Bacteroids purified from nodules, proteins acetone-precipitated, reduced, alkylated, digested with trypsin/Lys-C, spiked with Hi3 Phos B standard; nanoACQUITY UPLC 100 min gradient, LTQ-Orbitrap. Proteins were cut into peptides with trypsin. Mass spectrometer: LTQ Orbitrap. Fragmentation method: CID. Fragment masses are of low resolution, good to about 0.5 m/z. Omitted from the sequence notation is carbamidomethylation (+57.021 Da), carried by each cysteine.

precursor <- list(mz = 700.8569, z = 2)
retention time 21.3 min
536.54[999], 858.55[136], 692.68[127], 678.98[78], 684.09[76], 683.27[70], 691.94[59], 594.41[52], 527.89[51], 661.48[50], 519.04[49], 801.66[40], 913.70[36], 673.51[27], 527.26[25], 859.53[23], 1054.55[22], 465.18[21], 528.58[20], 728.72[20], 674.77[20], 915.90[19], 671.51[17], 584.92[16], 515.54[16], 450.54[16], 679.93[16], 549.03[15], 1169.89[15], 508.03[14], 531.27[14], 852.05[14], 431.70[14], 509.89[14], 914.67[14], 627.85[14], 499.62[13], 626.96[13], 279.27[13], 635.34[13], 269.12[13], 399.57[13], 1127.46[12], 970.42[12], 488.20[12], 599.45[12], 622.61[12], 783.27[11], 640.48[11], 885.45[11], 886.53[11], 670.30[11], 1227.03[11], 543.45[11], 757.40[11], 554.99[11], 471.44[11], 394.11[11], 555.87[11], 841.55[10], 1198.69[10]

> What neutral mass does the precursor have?
1399.699 Da [(m/z − 1.00728) × 2].

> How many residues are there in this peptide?
14 residues in total.

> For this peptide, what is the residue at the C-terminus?
That is arginine (R).

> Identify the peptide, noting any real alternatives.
{"ITDGRGGAGQGQQR": 0.99}

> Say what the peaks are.
ion	m/z
y11 2+	536.54
y9	858.55
p-H2O 2+	691.94
y8	801.66
b10	913.70
y6	673.51
y9 13C	859.53
b8	728.72
b10 13C	914.67

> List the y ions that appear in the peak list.
y6, y8, y9 and y11.

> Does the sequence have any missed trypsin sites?
Uncut after R5; total 1.

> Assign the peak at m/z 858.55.
Peak at m/z 858.55, assigned y9: the last 9 residues (GGAGQGQQR), charge 1+.

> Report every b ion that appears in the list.
b8 and b10.